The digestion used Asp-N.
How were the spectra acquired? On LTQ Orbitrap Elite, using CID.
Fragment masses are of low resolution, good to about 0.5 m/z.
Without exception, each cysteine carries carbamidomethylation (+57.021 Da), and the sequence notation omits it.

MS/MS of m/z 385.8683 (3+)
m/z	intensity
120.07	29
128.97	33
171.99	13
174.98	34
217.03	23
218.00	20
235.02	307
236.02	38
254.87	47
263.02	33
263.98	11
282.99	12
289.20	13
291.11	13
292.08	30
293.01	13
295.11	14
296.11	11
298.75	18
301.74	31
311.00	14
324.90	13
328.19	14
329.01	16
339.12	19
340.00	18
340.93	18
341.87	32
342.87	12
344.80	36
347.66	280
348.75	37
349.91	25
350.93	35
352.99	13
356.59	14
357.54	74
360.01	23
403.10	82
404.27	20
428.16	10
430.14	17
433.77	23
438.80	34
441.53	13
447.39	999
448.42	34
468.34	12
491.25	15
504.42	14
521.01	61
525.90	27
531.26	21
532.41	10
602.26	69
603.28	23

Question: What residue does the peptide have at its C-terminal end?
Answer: The residue is arginine (R).

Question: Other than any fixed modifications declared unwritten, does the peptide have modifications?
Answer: No, nothing to report.

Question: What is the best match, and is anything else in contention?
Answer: DFYKAKNNR
ID confidence: almost certain
Other candidates: n/a

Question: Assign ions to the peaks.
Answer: y1 at 174.98, y3 at 403.10, y4 at 531.26, y5 at 602.26, y5++ at 301.74, y7++ at 447.39, y8+++ at 347.66, b2 at 263.02, a2 at 235.02, imm F at 120.07, y3 M+1 at 404.27, y5 M+1 at 603.28

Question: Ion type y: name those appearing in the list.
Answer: y1, y3, y4, y5, y7 and y8.

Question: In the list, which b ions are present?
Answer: b2.